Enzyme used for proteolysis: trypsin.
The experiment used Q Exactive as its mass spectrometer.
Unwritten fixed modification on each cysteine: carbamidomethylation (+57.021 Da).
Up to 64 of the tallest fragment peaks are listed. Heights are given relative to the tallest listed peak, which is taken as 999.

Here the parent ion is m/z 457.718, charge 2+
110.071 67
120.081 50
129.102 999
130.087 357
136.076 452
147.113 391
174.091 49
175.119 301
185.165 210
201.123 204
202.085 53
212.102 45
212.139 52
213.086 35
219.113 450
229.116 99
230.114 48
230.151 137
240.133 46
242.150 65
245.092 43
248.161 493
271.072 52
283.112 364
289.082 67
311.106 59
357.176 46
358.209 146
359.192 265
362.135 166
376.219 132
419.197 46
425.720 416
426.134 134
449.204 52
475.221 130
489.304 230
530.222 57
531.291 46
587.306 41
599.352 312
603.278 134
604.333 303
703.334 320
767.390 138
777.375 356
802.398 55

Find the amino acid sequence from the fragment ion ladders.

The precursor at m/z 457.718, charge 2+, has a neutral mass of 913.421 Da.

The y series goes from the C-terminus, and its starting value is water plus a proton (19.018):
y1 147.113: +128.095 = K
y2 248.161: +101.048 = T
y3 376.219: +128.058 = Q
y4 489.304: +113.085 = L/I
y5 604.333: +115.029 = D
y6 767.390: +163.057 = Y
Last y ion to whole peptide (MH+): 147.04 = M(+15.99)

b ions read from the N-terminal end; the starting point is a proton (1.007):
b2 311.106: +310.099 = a gap that could be M(+15.99) + Y
b3 426.134: +115.028 = D

Answer: the peptide is M(+15.99)YDIQTK, with calculated mass 913.422 Da. Caveat: nothing in these steps tells L from I.

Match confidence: 99%
Assignments: 147.113 is y1 | 248.161 is y2 | 376.219 is y3 | 489.304 is y4 | 604.333 is y5 | 767.390 is y6 | 311.106 is b2 | 426.134 is b3 | 129.102 is y1-H2O | 130.087 is y1-NH3 | 230.151 is y2-H2O | 358.209 is y3-H2O | 359.192 is y3-NH3 | 587.306 is y5-NH3 | 362.135 is b3-CH4SO | 475.221 is b4-CH4SO | 603.278 is b5-CH4SO | 283.112 is a2 | 425.720 is parent-CH4SO²⁺ | 449.204 is parent-NH3²⁺ | 201.123 is int(DI-CO) | 212.102 is int(QT-H2O) | 229.116 is int(DI) | 230.114 is int(QT) | 242.150 is int(IQ) | 357.176 is int(DIQ) | 136.076 is imm(Y)